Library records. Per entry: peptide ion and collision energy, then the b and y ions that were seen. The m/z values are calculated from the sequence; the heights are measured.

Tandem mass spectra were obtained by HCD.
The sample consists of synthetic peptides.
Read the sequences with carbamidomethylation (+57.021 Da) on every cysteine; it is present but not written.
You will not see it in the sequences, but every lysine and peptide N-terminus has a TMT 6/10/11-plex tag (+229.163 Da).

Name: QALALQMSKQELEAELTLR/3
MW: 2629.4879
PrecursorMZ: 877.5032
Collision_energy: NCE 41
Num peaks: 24
175.119 61 y_1
288.203 11 y_2
358.229 100 b_1
389.251 8 y_3
429.266 99 b_2
502.335 23 y_4
542.350 80 b_3
613.387 91 b_4
631.377 3 y_5
702.414 37 y_6
715.434 4 b_9++
726.471 30 b_5
779.463 5 b_10++
831.457 8 y_7
843.984 6 b_11++
854.530 22 b_6
900.526 4 b_12++
944.541 22 y_8
965.048 5 b_13++
985.570 7 b_7
1072.602 6 b_8
1073.584 11 y_9
1201.642 8 y_10
1645.932 3 y_12

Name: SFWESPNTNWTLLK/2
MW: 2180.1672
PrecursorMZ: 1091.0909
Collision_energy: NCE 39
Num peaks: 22
317.202 69 b_1
376.276 100 y_1
464.271 72 b_2
489.360 52 y_2
602.444 30 y_3
650.350 33 b_3
703.492 28 y_4
779.393 61 b_4
866.425 40 b_5
889.571 13 y_5
963.477 1 b_6
1003.614 7 y_6
1077.520 7 b_7
1104.661 5 y_7
1178.568 5 b_8
1218.704 2 y_8
1292.611 9 b_9
1315.757 14 y_9
1402.789 6 y_10
1478.690 2 b_10
1531.832 2 y_11
1579.738 1 b_11

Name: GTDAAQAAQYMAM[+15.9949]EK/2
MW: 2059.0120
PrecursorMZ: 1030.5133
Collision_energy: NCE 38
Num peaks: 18
287.192 10 b_1
376.276 44 y_1
388.239 10 b_2
503.266 100 b_3
505.318 19 y_2
574.303 33 b_4
645.341 33 b_5
652.354 3 y_3
723.391 4 y_4
773.399 41 b_6
844.436 31 b_7
854.431 2 y_5
915.473 24 b_8
1017.495 3 y_6
1043.532 24 b_9
1206.595 13 b_10
1337.636 7 b_11
1408.673 5 b_12

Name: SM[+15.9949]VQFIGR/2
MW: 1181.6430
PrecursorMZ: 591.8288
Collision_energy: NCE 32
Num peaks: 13
175.119 100 y_1
232.140 10 y_2
317.202 40 b_1
345.224 10 y_3
464.238 20 b_2
492.293 20 y_4
563.306 20 b_3
620.352 30 y_5
691.365 70 b_4
719.420 40 y_6
838.433 80 b_5
951.517 30 b_6
1008.539 30 b_7

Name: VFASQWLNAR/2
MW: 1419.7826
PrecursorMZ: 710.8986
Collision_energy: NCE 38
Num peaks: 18
175.119 67 y_1
246.156 22 y_2
329.239 100 b_1
360.199 13 y_3
473.283 11 y_4
476.307 41 b_2
547.344 36 b_3
634.376 24 b_4
659.362 14 y_5
762.435 76 b_5
787.421 6 y_6
874.453 18 y_7
945.490 23 y_8
948.514 22 b_6
1061.598 9 b_7
1092.558 58 y_9
1175.641 4 b_8
1246.678 9 b_9

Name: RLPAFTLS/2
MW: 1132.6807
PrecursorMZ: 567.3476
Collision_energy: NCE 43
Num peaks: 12
106.050 13 y_1
219.134 32 y_2
334.226 98 b_4++
386.271 100 b_1
407.760 94 b_5++
458.284 74 b_6++
499.355 24 b_2
514.826 12 b_7++
596.408 21 b_3
667.445 97 b_4
814.514 65 b_5
915.561 40 b_6

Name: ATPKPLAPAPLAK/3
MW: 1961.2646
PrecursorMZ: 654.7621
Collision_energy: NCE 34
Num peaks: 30
301.207 10 b_1
329.228 18 y_4++
364.747 1 y_5++
376.276 12 y_1
402.255 13 b_2
413.273 3 y_6++
428.786 26 b_4++
447.313 17 y_2
448.792 1 y_7++
477.313 3 b_5++
533.855 49 b_6++
560.397 6 y_3
569.373 100 b_7++
617.900 6 b_8++
653.418 38 b_9++
657.450 55 y_4
701.945 1 b_10++
728.487 8 y_5
732.489 1 y_10++
758.487 3 b_11++
781.016 11 y_11++
794.005 2 b_12++
825.540 42 y_6
831.540 5 y_12++
856.566 4 b_4
896.577 8 y_7
1066.703 2 b_6
1106.714 6 y_9
1137.740 5 b_7
1305.829 1 b_9

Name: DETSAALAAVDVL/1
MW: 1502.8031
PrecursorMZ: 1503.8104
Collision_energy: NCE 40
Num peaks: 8
345.197 50 b_1
474.240 47 b_2
575.287 39 b_3
662.319 79 b_4
733.357 100 b_5
804.394 94 b_6
917.478 26 b_7
988.515 17 b_8

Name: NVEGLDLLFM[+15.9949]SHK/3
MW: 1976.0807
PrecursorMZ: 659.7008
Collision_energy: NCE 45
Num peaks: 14
257.171 18 y_2++
300.687 6 y_3++
344.213 24 b_1
376.276 47 y_1
443.282 20 b_2
513.335 20 y_2
572.324 27 b_3
600.367 19 y_3
629.346 36 b_4
742.430 11 b_5
747.402 1 y_4
857.457 100 b_6
970.541 15 b_7
1083.625 3 b_8

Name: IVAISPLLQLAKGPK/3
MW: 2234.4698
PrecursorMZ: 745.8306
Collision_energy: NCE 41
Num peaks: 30
343.254 100 b_1
376.276 20 y_1
442.323 62 b_2
444.308 13 y_4++
473.328 34 y_2
479.826 13 y_5++
513.360 82 b_3
530.350 58 y_3
536.368 11 y_6++
600.397 7 y_7++
626.444 40 b_4
656.939 7 y_8++
713.476 46 b_5
762.008 15 y_10++
805.524 9 y_11++
810.529 1 b_6
853.571 5 b_12++
862.066 3 y_12++
882.082 2 b_13++
887.608 14 y_4
897.584 4 y_13++
923.613 15 b_7
947.119 4 y_14++
958.645 18 y_5
1036.697 6 b_8
1071.729 9 y_6
1164.755 3 b_9
1199.788 5 y_7
1277.839 1 b_10
1312.872 2 y_8

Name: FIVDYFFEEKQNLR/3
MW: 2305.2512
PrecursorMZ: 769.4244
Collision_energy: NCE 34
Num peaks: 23
175.119 41 y_1
288.203 9 y_2
377.239 41 b_1
402.246 5 y_3
444.285 41 y_5++
490.323 27 b_2
508.806 36 y_6++
530.305 5 y_4
573.327 9 y_7++
589.391 14 b_3
646.862 9 y_8++
704.418 86 b_4
720.396 9 y_9++
801.927 100 y_10++
859.441 9 y_11++
867.481 18 b_5
888.984 9 b_10++
908.975 14 y_12++
953.014 5 b_11++
965.517 18 y_13++
1010.035 9 b_12++
1014.550 9 b_6
1066.577 14 b_13++